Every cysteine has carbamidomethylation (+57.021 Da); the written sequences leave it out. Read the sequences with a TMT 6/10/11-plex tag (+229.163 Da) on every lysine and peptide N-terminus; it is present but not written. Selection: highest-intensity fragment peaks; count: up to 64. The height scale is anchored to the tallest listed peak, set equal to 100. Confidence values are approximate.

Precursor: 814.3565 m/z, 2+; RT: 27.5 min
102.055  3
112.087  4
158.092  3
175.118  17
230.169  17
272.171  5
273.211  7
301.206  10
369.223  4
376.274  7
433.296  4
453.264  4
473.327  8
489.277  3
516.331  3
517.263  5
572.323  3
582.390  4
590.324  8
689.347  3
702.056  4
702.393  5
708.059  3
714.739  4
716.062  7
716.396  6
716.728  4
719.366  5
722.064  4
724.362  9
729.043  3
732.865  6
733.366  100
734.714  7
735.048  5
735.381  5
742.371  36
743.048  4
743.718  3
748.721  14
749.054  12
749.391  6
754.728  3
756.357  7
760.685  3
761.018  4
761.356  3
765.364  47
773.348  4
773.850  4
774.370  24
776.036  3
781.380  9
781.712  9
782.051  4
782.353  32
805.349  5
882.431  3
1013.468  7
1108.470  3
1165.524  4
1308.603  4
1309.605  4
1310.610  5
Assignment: AM(+15.99)S(+79.97)MYETGSGLR
Confidence: very high, 99%
Chemical formula: C61[13C]4H108N16[15N]O25PS2
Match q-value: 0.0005
From protein: Zgc:158416 (git2b, A1L1V5)
Position in protein: 501-512
Taxon: Danio rerio
Stretches of unproven order: M2-S3, G8-L11
Peaks accounted for: 102.055 is imm(E) | 112.087 is imm(R-NH3) | 158.092 is y1-NH3 | 175.118 is y1 | 230.169 is tag ion | 273.211 is a1 | 301.206 is b1 | 489.277 is y5 | 517.263 is b3-H3PO4 | 590.324 is y6 | 719.366 is y7 | 765.364 is precursor-H3PO4++ | 782.353 is precursor-CH4SO++ | 805.349 is precursor-H2O++ | 882.431 is y8 | 1013.468 is y9

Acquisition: This one is from Danio rerio. The proteins had been digested by trypsin. Instrument used: Q Exactive Plus. Fragmentation used: HCD.